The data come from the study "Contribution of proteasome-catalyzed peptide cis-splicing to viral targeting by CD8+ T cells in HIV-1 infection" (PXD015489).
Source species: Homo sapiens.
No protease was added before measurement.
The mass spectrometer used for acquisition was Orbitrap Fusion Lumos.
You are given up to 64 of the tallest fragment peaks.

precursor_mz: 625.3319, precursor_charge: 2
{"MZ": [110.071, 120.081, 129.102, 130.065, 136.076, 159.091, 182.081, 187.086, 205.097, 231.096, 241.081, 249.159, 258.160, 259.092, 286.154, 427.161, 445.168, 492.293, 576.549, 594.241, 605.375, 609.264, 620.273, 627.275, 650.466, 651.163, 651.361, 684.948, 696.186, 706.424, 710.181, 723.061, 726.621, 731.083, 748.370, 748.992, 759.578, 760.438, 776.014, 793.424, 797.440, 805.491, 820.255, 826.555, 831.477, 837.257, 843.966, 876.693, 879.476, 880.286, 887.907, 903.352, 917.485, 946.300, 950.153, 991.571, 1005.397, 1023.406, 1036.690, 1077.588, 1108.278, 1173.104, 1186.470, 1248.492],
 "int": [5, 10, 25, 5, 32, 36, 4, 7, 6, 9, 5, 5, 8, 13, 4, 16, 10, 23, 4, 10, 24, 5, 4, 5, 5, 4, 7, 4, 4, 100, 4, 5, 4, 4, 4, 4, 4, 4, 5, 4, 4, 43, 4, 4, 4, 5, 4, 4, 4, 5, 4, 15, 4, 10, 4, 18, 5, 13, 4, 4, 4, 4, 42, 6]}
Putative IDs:
- EEWVTIGRLF	firm, 99%
Formula: C59H88N14O16; Mass error: -0.8 ppm; Bonds covered: 5 of 9; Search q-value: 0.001; Protein: Importin-4 (IPO4, Q8TEX9); Stretches of unproven order: G7-F10
Assignments: immonium F (120.081), immonium W (159.091), a2 (231.096), b2-H2O (241.081), int WV-CO (258.160), b2 (259.092), int WV (286.154), b3-H2O (427.161), b3 (445.168), y4 (492.293), y5 (605.375), b5-H2O (627.275), y6 (706.424), y7 (805.491), y8 (991.571)